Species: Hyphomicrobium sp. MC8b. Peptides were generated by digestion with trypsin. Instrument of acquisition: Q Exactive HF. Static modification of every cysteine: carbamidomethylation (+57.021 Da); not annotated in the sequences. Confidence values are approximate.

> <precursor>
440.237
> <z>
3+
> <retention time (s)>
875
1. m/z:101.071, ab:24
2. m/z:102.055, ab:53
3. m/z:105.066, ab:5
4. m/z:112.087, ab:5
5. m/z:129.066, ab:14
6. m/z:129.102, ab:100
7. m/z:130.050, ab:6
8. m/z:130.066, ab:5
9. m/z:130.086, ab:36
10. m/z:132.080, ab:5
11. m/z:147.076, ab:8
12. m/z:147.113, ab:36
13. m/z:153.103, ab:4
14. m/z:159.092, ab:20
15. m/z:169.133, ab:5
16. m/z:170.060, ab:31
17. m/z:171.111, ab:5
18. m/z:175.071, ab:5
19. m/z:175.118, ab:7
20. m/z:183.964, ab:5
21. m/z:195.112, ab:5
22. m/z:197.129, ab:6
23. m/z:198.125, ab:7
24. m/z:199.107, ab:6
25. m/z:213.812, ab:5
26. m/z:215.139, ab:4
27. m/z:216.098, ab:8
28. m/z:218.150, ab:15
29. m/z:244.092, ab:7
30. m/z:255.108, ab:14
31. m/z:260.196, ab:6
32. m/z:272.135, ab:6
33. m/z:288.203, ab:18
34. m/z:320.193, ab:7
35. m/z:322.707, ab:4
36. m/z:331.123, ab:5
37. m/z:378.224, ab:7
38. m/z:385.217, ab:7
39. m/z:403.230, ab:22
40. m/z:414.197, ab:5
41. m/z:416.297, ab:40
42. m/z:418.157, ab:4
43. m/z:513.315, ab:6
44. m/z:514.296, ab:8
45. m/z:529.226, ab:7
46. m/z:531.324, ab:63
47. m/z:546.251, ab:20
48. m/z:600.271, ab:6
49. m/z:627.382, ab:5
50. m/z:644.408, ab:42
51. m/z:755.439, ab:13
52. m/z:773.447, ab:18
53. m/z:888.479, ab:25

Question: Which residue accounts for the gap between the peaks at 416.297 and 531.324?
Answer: The gap is 115.027, which matches aspartate (D), residue mass 115.027.

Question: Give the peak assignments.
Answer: 147.113 -> y1 +K; 260.196 -> y2 +L; 416.297 -> y3 +R; 531.324 -> y4 +D; 644.408 -> y5 +I; 322.707 -> y5(2+); 773.447 -> y6 +E; 888.479 -> y7 +D; 546.251 -> b5; 129.102 -> y1-H2O; 130.086 -> y1-NH3; 513.315 -> y4-H2O; 514.296 -> y4-NH3; 627.382 -> y5-NH3; 755.439 -> y6-H2O; 378.224 -> y6-H2O(2+); 198.125 -> b2-H2O; 199.107 -> b2-NH3; 414.197 -> b4-NH3; 529.226 -> b5-NH3; 147.076 -> int SS-CO; 175.071 -> int SS; 216.098 -> int SQ; 244.092 -> int QD; 272.135 -> int DR; 331.123 -> int SQD; 385.217 -> int IDR; 418.157 -> int SSQD; 101.071 -> Imm-Q; 102.055 -> Imm-E; 112.087 -> Imm-R-NH3

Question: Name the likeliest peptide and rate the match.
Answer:
- KSSQDEIDRLK | confident, 99%